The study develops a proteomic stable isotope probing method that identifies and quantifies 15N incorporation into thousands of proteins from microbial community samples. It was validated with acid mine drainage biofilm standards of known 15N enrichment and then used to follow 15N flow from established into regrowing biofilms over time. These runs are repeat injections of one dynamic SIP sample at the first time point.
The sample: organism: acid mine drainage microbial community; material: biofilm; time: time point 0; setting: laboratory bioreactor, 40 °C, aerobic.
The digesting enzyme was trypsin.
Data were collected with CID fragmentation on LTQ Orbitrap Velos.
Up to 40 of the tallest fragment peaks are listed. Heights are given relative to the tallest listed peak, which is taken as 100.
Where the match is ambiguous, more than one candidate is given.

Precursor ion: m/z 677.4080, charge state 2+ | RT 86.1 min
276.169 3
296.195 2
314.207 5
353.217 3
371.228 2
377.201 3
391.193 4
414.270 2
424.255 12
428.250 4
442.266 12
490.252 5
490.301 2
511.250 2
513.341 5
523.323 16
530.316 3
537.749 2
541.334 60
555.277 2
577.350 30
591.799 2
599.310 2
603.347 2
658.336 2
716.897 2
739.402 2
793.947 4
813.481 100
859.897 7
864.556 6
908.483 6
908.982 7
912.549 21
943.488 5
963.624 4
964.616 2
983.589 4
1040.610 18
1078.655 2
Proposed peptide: SLIGAVPLIVDTR (near certain)
Modified residues: none | Calculated monoisotopic mass: 1352.8028 Da | Precursor mass error: -1.0 ppm | Intensity explained: 83% | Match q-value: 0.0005 | Order not fixed by the main ion series: S1-L2, P7-L8, T12-R13
Fragment annotation: 813.481: y7; 541.334: b6; 577.350: y11++; 912.549: y8; 1040.610: y10; 523.323: b6-H2O; 424.255: b5-H2O; 442.266: b5; 864.556: b9; 513.341: a6; 314.207: b3; 983.589: y9; 963.624: b10; 391.193: y3; 353.217: b4-H2O; 276.169: y2; 1078.655: b11; 414.270: a5; 603.347: y5; 296.195: b3-H2O; 371.228: b4